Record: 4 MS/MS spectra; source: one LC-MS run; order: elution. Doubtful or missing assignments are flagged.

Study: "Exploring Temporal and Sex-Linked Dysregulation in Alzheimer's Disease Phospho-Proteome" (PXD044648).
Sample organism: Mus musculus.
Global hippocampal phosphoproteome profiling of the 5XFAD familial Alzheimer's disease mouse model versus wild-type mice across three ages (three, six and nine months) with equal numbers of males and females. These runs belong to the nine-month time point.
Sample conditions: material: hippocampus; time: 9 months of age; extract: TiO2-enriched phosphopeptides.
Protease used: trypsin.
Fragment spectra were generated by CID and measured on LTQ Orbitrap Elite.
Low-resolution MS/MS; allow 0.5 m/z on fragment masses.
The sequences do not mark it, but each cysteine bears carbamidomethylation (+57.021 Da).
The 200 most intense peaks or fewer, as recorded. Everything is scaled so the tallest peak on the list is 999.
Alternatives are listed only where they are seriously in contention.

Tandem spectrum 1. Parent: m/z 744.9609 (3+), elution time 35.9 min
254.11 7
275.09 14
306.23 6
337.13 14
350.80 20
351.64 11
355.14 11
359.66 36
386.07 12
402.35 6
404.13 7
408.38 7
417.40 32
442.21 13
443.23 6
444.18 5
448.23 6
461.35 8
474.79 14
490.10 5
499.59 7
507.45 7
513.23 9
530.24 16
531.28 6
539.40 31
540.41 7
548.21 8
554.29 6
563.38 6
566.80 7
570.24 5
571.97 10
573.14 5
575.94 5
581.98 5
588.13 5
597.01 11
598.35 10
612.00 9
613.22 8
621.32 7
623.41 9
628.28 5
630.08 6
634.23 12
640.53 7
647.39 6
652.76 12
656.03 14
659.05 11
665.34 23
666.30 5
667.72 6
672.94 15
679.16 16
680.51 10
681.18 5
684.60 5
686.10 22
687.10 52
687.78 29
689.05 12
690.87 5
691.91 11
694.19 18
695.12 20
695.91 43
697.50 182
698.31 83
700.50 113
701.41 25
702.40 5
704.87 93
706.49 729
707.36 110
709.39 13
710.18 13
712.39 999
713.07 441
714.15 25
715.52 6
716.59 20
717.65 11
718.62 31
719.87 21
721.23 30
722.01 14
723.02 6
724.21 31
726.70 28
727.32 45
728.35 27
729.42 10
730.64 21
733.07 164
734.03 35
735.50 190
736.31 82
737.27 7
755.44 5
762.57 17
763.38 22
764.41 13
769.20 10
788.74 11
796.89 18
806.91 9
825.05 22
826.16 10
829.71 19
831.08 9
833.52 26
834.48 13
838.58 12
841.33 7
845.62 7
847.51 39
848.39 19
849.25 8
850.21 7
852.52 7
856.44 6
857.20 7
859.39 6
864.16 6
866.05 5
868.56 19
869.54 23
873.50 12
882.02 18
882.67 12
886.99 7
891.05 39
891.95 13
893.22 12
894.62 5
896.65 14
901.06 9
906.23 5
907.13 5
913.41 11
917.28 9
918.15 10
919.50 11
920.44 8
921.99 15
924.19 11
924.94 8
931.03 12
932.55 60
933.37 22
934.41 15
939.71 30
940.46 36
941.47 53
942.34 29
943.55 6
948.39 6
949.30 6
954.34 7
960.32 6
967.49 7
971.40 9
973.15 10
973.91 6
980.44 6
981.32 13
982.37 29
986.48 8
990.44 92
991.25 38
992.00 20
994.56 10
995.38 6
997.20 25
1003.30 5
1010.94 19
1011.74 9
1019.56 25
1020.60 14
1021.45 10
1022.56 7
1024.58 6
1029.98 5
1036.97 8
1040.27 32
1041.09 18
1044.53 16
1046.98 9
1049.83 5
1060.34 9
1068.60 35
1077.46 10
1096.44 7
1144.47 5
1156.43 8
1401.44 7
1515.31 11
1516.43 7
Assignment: PGVTSTS(+79.97)DSEDEDDQEGEKK
Match confidence: 0.55
Could also be: PGVTST(+79.97)SDSEDEDDQEGEKK, 0.25; PGVTSTSDS(+79.97)EDEDDQEGEKK, 0.10
The site of the modification is ambiguous.
Fragment annotation under the best match:
mz,ion
712.39,precursor-H3PO4+++
700.50,y6-H2O or b13++
704.87,y12++
990.44,y17++
941.47,y17-H3PO4++
727.32,b8-H3PO4
695.91,y12-H2O++
847.51,y15-H3PO4++
891.05,y16-H3PO4++
359.66,y6++
1068.60,y19++
417.40,y7++
539.40,y9++
939.71,y16++
728.35,b8-H3PO4 13C
833.52,y7
1019.56,y19-H3PO4++
834.48,y7 13C

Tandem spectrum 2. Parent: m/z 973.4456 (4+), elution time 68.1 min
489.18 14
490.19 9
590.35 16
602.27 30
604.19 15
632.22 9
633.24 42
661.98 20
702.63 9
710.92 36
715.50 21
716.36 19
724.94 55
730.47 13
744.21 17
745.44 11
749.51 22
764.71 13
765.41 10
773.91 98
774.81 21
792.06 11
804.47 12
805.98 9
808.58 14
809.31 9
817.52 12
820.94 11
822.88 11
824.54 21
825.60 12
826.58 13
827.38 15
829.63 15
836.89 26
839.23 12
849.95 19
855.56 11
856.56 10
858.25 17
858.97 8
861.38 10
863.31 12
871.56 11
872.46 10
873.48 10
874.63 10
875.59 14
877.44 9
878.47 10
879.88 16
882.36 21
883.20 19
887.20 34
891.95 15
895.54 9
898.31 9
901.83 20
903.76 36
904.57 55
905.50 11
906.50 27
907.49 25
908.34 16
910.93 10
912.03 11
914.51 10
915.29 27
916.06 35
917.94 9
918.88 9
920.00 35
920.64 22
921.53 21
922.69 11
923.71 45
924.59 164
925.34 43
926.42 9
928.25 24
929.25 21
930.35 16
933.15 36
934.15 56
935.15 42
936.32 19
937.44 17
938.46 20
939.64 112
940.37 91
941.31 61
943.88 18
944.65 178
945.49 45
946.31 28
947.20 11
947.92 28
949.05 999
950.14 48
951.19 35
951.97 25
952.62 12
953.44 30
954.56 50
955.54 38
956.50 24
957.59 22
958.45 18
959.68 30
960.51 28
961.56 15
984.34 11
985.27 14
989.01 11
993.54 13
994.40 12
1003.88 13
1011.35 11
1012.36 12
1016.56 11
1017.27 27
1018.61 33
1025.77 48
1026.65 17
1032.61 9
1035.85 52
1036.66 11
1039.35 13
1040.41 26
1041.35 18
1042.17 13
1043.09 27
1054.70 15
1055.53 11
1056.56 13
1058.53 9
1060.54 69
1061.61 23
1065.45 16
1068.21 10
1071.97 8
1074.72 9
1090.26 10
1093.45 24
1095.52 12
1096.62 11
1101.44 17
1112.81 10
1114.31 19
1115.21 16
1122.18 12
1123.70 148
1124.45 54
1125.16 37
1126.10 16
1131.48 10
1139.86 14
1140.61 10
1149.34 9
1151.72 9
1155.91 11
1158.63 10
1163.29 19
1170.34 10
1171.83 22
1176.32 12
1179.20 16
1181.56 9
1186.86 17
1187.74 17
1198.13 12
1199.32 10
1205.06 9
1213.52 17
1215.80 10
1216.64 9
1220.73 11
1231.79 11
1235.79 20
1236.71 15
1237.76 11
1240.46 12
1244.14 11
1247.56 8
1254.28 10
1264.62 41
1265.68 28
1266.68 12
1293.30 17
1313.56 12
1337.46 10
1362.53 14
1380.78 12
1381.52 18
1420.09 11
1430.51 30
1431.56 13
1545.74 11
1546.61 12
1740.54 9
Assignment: T(+79.97)EDERITNHEDGS(+79.97)PVNEPNETTPLTEPEKLPLK isolated at M+1
Match confidence: 0.30
Could also be: TEDERIT(+79.97)NHEDGS(+79.97)PVNEPNETTPLTEPEKLPLK isolated at M+1, 0.25; T(+79.97)EDERITNHEDGSPVNEPNETT(+79.97)PLTEPEKLPLK isolated at M+1, 0.15; TEDERIT(+79.97)NHEDGSPVNEPNETT(+79.97)PLTEPEKLPLK isolated at M+1, 0.10; other, 0.20
The site of the modification is ambiguous.
Fragment annotation under the best match:
mz,ion
949.05,precursor-H3PO4++++
1123.70,y20++
773.91,b13-H3PO4++
940.37,b24-H2O+++ or b24-NH3+++
1025.77,y18++
925.34,b7
953.44,y8
824.54,y7
1235.79,y22++
825.60,y7 13C
926.42,b7 13C

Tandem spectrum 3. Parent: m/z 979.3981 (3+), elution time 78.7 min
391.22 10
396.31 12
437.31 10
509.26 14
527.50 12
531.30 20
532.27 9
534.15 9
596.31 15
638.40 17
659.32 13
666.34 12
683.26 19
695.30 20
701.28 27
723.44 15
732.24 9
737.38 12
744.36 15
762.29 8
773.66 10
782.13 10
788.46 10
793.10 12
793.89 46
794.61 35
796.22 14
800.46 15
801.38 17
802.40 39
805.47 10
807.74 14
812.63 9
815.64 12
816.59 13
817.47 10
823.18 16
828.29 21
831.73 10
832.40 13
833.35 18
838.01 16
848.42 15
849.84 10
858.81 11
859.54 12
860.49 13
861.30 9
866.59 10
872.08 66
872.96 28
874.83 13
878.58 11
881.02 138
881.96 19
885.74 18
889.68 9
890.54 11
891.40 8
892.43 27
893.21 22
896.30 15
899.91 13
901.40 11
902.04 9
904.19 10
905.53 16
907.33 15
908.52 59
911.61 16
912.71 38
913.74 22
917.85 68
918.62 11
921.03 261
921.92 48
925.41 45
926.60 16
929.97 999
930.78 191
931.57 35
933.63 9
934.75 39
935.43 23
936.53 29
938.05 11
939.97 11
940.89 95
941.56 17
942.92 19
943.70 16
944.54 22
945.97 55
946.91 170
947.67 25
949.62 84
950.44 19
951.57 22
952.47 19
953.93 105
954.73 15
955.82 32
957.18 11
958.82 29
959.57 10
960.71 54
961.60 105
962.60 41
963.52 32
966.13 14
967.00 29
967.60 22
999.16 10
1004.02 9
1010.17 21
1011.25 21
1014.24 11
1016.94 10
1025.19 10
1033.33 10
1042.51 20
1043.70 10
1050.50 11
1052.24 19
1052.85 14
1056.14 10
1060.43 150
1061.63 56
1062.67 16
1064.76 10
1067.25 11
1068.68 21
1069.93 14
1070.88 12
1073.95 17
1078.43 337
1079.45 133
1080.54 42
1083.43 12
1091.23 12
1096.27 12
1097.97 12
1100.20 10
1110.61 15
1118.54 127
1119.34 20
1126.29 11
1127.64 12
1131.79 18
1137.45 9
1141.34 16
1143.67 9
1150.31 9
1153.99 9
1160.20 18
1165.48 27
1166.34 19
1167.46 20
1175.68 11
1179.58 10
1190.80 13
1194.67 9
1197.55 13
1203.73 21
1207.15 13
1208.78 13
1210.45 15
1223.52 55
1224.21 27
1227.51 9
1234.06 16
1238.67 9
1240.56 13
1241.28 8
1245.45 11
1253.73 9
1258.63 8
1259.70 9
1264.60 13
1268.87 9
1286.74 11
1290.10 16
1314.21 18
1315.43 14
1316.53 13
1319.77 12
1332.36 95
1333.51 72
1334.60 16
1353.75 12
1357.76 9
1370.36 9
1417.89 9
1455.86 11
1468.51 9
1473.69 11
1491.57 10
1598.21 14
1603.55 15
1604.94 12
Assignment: TEATQGLDYVPSAGTIS(+79.97)PTS(+79.97)S(+79.97)LEEDK
Match confidence: 0.75
Could also be: TEATQGLDYVPSAGTIS(+79.97)PT(+79.97)SS(+79.97)LEEDK, 0.10; TEATQGLDYVPSAGTIS(+79.97)PT(+79.97)S(+79.97)SLEEDK, 0.05
The site of the modification is ambiguous.
Fragment annotation under the best match:
mz,ion
929.97,y16++
1078.43,b10
921.03,y16-H2O++
946.91,precursor-H3PO4+++
881.02,y16-H3PO4++ or y15++
1079.45,b10 13C
1118.54,y19++
1332.36,y10
802.40,y13++
936.53,b19-H3PO4++
1165.48,y9
701.28,b7
1203.73,y21++
1166.34,y9 13C

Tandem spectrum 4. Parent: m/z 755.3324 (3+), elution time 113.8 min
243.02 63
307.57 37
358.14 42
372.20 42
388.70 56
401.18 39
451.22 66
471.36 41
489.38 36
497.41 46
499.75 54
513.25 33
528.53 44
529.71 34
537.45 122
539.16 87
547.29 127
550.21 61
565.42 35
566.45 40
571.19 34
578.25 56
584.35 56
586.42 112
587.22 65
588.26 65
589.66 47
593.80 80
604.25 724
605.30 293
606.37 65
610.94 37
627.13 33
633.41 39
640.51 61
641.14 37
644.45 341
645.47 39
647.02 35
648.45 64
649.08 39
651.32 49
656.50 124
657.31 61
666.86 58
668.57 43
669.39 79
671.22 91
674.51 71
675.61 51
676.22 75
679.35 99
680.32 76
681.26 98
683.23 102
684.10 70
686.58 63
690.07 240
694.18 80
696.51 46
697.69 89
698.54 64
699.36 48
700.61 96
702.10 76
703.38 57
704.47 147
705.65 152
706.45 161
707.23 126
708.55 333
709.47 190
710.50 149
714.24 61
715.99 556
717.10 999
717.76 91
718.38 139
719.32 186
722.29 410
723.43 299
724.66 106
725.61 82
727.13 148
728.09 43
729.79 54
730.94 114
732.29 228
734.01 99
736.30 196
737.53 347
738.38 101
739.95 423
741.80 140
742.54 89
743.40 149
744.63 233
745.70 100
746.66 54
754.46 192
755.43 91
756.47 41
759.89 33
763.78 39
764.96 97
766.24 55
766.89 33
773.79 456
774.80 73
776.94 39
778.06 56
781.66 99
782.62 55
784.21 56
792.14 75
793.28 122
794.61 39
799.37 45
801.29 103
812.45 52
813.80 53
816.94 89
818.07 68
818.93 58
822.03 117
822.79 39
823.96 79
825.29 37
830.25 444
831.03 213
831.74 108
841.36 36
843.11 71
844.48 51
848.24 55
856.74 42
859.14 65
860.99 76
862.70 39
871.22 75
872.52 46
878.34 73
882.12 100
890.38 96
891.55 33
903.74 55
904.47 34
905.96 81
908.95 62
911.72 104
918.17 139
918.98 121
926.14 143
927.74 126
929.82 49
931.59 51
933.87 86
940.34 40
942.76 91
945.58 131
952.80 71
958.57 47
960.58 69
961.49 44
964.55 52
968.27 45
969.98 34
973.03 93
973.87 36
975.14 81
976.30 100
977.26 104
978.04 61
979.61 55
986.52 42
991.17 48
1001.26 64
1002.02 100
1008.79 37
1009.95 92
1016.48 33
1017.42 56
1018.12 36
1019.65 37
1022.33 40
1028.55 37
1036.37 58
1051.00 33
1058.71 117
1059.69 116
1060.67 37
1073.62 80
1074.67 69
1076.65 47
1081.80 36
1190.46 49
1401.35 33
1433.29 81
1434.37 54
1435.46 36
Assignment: S(+79.97)SSS(+79.97)PELQTLQDILGDLGDK isolated at M+1
Match confidence: 0.35
Could also be: SSS(+79.97)S(+79.97)PELQTLQDILGDLGDK isolated at M+1, 0.20; SS(+79.97)SS(+79.97)PELQTLQDILGDLGDK isolated at M+1, 0.20; S(+79.97)SS(+79.97)SPELQTLQDILGDLGDK isolated at M+1, 0.10; other, 0.15
The site of the modification is ambiguous.
Fragment annotation under the best match:
mz,ion
717.10,y7 or b12++
604.25,y6
773.79,b13++
830.25,y8 or b14++
722.29,precursor-H3PO4+++
644.45,y12++
708.55,y13++
605.30,y6 13C
537.45,y10++
1058.71,b19++
976.30,b8
973.03,b17++
1009.95,b19-H3PO4++
1433.29,b12
593.80,y11++
1434.37,b12 13C